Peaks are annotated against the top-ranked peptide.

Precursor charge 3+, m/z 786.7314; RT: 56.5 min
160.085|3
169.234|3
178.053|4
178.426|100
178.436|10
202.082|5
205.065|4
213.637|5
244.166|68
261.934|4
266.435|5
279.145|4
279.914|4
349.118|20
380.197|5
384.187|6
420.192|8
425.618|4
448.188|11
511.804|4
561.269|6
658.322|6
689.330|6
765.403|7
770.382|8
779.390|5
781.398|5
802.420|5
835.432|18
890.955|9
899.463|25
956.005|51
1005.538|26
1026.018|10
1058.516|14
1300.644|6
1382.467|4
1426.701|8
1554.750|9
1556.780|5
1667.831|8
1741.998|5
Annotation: 244.166 (y2 +PK), 1300.644 (y11), 1556.780 (y13 +QQ), 835.432 (y14²⁺ +L), 899.463 (y15²⁺ +Q), 956.005 (y16²⁺ +L), 1005.538 (y17²⁺ +V), 202.082 (b3 +SGG), 349.118 (b4 +M[Oxidation]), 448.188 (b5 +V), 561.269 (b6 +L), 689.330 (b7 +Q), 802.420 (b8 +L), 770.382 (y13-NH3²⁺), 890.955 (y15-NH3²⁺), 384.187 (b5-CH4SO), 420.192 (a5), 765.403 (precursor-CH4SO³⁺), 205.065 (int. GM[Oxidation])
Leading candidate: SGGM[Oxidation]VLQLQQGDQVWVEKDPK [highly likely]
PTMs: oxidation on M4
Calculated monoisotopic mass: 2357.1685 Da
Precursor mass error: +1.6 ppm
Intensity explained: 56%
Cleavages seen: 8 of 20
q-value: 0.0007
Observed mass: 2357.172 Da
Termini: one end was not made by the enzyme
Stretches of unproven order: S1-G3, G11-D19, P20-K21

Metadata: The sample was prepared from Homo sapiens. The sample: material: synovial fluid, immunoprecipitated; clinical group: rheumatoid arthritis. Digested with trypsin. Acquisition details: instrument Orbitrap Fusion Lumos, fragmentation HCD.